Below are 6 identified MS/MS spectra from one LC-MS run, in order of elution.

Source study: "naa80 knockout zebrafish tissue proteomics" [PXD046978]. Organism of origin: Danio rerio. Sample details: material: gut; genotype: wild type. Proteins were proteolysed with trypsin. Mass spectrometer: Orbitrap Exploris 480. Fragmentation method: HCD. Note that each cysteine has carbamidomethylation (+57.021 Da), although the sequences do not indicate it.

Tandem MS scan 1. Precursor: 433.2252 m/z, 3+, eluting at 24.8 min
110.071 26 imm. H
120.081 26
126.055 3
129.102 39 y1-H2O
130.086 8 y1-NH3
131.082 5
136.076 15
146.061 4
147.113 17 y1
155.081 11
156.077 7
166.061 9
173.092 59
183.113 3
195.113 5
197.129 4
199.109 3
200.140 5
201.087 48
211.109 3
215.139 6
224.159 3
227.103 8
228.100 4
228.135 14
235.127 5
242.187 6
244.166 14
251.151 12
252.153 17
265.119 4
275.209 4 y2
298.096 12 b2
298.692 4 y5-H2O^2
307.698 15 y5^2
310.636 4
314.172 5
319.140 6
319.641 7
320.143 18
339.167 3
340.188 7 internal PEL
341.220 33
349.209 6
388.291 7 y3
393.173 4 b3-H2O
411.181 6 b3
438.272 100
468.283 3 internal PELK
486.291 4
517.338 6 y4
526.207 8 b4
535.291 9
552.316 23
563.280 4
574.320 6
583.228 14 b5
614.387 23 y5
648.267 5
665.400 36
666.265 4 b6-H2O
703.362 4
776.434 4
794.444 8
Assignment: HCLDGTPELKK
Probability correct: 99%
Also possible: none
Chemical formula: C55H92N16O18S | Cleavages seen: 9 of 10 | Source protein: Glutathione S-transferase omega (gsto1, Q6DHK5) | Residues: 191-201

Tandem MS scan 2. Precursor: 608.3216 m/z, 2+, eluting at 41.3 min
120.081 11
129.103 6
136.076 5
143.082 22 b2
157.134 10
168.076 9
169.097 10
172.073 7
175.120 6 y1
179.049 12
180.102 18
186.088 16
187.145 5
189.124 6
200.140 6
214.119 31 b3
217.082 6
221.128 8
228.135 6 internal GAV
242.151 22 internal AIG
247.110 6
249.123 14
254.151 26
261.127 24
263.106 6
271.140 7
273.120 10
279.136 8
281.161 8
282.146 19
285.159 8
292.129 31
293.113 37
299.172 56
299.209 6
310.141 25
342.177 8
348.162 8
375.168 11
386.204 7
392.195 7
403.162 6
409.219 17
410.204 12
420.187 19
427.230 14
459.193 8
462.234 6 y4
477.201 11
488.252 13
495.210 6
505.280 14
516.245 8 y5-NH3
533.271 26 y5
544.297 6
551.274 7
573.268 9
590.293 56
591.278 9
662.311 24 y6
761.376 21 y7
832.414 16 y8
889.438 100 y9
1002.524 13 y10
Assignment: AAAIGAVEAASER
Probability correct: 99%
Also possible: none
Chemical formula: C50H86N16O19 | Cleavages seen: 9 of 12 | Source protein: Pyrroline-5-carboxylate reductase 3 (pycr3, Q5SPD7) | Residues: 265-277

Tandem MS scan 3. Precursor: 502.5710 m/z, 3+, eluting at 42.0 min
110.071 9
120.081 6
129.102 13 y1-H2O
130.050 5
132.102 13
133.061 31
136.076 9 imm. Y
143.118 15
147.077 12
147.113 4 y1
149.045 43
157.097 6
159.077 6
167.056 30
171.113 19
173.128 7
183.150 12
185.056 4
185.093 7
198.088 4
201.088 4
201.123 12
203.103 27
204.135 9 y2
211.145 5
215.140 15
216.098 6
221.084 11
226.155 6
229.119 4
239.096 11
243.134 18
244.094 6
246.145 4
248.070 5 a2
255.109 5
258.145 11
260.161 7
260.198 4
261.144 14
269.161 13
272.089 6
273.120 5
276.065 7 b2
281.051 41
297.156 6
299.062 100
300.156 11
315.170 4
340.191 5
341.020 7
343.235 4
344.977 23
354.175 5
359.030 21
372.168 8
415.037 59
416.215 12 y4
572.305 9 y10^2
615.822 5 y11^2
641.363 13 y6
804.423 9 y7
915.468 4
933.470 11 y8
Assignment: DCSPIEYPKPDGK
Probability correct: 90%
Also possible: none
Chemical formula: C65H100N16O23S | Cleavages seen: 8 of 12 | Source protein: Electron transfer flavoprotein-ubiquinone oxidoreductase (etfdh, Q66I16) | Residues: 501-513

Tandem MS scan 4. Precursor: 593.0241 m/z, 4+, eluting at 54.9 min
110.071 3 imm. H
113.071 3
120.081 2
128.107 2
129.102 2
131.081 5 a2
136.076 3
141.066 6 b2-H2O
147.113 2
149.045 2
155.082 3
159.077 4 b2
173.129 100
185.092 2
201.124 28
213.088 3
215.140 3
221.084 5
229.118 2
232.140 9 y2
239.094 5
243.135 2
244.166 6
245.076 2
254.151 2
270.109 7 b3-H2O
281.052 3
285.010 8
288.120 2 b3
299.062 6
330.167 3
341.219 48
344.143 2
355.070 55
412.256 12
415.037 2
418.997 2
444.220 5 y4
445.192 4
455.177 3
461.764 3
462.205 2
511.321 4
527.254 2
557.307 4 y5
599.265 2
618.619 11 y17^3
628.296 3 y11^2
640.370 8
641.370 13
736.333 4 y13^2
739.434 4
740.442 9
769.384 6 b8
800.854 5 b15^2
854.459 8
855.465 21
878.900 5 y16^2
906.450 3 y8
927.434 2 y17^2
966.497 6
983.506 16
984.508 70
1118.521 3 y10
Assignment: GTELDPGVETDHPDHPDIPDGR
Probability correct: 90%
Also possible: none
Chemical formula: C99H149N29O39 | Cleavages seen: 13 of 21 | Source protein: Caspase-3a isoform X1 (casp3a, A0AC58JMR0) | Residues: 168-189

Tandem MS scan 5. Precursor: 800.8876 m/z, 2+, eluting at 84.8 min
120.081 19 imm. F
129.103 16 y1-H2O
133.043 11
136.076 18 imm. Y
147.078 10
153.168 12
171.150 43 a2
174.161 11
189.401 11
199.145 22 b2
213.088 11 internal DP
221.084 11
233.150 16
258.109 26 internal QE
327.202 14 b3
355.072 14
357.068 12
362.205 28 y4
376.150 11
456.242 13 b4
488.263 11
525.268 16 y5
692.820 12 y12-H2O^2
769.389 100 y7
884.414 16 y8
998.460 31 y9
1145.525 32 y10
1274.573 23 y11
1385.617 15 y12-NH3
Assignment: VVQEFNDPFYGGTK
Probability correct: 99%
Also possible: none
Chemical formula: C74H105N17O23 | Cleavages seen: 8 of 13 | Source protein: Claudin 15-like b isoform X1 (cldn15lb, A0AB32T3I7) | Residues: 143-156

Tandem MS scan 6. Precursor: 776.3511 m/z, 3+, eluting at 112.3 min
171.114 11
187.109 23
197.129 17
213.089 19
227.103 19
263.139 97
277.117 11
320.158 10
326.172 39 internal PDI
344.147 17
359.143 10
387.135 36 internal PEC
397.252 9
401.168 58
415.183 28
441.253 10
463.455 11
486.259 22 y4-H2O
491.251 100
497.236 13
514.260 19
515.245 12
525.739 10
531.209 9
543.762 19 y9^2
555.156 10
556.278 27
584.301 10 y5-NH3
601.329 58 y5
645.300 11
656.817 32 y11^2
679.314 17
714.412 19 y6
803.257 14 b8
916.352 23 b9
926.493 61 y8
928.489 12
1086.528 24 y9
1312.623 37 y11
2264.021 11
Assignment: EDSGSDPDIVPECPDIPLTDR
Probability correct: 90%
Also possible: none
Chemical formula: C96H151N25O40S | Cleavages seen: 7 of 20 | Source protein: Sucrase-isomaltase, intestinal (si, A0AC58HWA7) | Residues: 41-61